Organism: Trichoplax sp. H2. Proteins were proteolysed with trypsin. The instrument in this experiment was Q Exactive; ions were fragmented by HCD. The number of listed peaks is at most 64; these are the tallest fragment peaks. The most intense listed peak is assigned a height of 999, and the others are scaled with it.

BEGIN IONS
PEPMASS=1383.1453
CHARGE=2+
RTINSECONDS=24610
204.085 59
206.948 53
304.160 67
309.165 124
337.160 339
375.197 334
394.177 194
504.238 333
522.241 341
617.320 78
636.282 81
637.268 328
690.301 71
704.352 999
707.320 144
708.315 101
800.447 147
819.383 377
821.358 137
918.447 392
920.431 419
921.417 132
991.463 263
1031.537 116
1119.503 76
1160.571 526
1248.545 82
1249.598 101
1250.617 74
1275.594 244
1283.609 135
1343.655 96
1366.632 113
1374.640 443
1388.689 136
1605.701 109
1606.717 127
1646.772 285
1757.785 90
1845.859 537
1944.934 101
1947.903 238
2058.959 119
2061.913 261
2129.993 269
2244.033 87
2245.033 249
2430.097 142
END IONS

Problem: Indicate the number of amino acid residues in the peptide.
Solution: The peptide has 26 residues.

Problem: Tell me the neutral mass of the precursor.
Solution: From (m/z − 1.00728) × 2 we get 2764.276 Da.

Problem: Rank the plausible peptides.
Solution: AGAHGQNANVAQEELDEIVDSIEAER
ID confidence: fairly confident, 90%

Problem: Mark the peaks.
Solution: {"y6+": 704.352, "y16+": 1845.859, "y10+": 1160.571, "parent-NH3++": 1374.640, "b10+": 920.431, "y8+": 918.447, "y7+": 819.383, "b6+": 522.241, "b4+": 337.160, "y3+": 375.197, "y4+": 504.238, "y14+": 1646.772, "y19+": 2129.993, "b11+": 991.463, "b20+": 2061.913, "b22-NH3+": 2245.033, "y11+": 1275.594, "b5+": 394.177, "b8+": 707.320, "b9+": 821.358, "y12+": 1388.689, "y23++": 1283.609, "b16+ 13C": 1606.717, "a4+": 309.165, "y18+": 2058.959, "y9+": 1031.537, "b16+": 1605.701, "y17+": 1944.934, "y15-NH3+": 1757.785, "y20+": 2244.033, "b13+": 1248.545, "b7+": 636.282, "y5+": 617.320, "b12+": 1119.503, "b8-NH3+": 690.301, "y2+": 304.160}